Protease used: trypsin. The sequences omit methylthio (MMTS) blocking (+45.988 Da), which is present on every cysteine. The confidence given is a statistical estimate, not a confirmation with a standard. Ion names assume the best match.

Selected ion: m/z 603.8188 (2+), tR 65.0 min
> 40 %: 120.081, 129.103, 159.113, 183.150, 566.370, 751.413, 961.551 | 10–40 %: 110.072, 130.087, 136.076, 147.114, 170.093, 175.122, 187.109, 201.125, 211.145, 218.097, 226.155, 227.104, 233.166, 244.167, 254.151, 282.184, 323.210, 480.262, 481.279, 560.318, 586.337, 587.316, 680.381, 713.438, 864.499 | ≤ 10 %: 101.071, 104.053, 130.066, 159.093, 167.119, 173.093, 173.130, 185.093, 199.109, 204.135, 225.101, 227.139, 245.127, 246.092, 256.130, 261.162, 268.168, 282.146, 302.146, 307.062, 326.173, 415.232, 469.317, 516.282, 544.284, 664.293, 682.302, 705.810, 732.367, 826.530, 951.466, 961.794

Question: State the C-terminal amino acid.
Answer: Arginine (R)

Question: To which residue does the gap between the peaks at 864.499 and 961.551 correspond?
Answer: The gap is 97.052, which matches proline (P), residue mass 97.053.

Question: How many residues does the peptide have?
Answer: Its length is 11 residues.

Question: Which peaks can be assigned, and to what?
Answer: 175.122 [y1 +R] | 480.262 [y4 +FGT] | 680.381 [y6 +SI] | 751.413 [y7 +A] | 864.499 [y8 +I] | 961.551 [y9 +P] | 481.279 [y9++] | 246.092 [b2 +NM] | 218.097 [a2] | 282.184 [int. PIA] | 104.053 [imm(M)] | 120.081 [imm(F)]

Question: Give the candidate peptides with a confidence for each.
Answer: NMPIASIFGTR
Match probability: 0.99

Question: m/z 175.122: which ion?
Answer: Ion y1 is the peak at m/z 175.122: the last residue (R), charge 1+.